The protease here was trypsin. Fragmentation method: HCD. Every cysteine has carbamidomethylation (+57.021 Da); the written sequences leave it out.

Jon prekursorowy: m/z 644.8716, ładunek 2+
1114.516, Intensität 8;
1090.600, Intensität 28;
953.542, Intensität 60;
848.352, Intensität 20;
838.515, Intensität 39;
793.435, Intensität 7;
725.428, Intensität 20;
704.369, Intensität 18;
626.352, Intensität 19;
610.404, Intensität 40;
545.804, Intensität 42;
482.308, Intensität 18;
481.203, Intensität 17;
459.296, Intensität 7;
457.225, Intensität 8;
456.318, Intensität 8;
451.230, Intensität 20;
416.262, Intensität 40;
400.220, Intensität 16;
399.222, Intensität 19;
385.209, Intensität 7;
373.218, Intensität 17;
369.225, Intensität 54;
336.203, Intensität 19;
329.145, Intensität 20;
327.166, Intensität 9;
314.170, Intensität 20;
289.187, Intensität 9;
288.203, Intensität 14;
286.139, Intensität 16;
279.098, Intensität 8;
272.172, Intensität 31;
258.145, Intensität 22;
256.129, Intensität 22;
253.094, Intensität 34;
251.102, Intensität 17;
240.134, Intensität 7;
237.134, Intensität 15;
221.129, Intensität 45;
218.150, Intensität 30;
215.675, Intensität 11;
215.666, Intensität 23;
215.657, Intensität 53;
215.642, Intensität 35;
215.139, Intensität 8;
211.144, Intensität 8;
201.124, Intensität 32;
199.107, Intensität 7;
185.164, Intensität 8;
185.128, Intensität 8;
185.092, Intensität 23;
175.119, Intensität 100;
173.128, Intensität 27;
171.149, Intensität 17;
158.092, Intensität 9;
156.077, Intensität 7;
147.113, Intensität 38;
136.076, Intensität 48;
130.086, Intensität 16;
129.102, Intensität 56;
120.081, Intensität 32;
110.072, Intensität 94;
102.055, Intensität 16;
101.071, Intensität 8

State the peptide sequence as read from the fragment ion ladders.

Since the precursor at m/z 644.8716 has charge 2+, its neutral mass is 1287.729 Da.

Stepping through the y ions from the C-terminus, beginning from water plus a proton (19.018):
y1 175.119: +156.101 = R
y2 272.172: +97.053 = P
y3 369.225: +97.053 = P
y4 482.308: +113.083 = L/I
y5 610.404: +128.096 = K
y6 725.428: +115.024 = D
y7 838.515: +113.087 = L/I
y8 953.542: +115.027 = D
y9 1090.600: +137.058 = H
Interval from the last y ion to the full peptide (MH+): 198.14 = a gap consistent with V + V

Here is the b series, read from the N-terminus and starting from a proton (1.007):
b? 336.203: +335.196 = a gap of unknown composition
b? 451.230: +115.027 = D

So far the sequence reads [198.14 Da]HDLDKLPPR, with masses in place of the unread parts. Read L as L or I.

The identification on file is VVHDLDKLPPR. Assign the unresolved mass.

198.14: VV, 198.137 by calculation
Calculated mass 1287.730 Da; observed 1287.729 Da.

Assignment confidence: 0.99
Fragment ions: 110.07 [H immonium]; 158.09 [y1-NH3]; 171.15 [a2]; 175.12 [y1]; 272.17 [y2]; 336.20 [b3]; 369.23 [y3]; 451.23 [b4]; 481.20 [internal HDLD]; 482.31 [y4]; 545.80 [y9 2+]; 610.40 [y5]; 725.43 [y6]; 838.52 [y7]; 953.54 [y8]; 1090.60 [y9]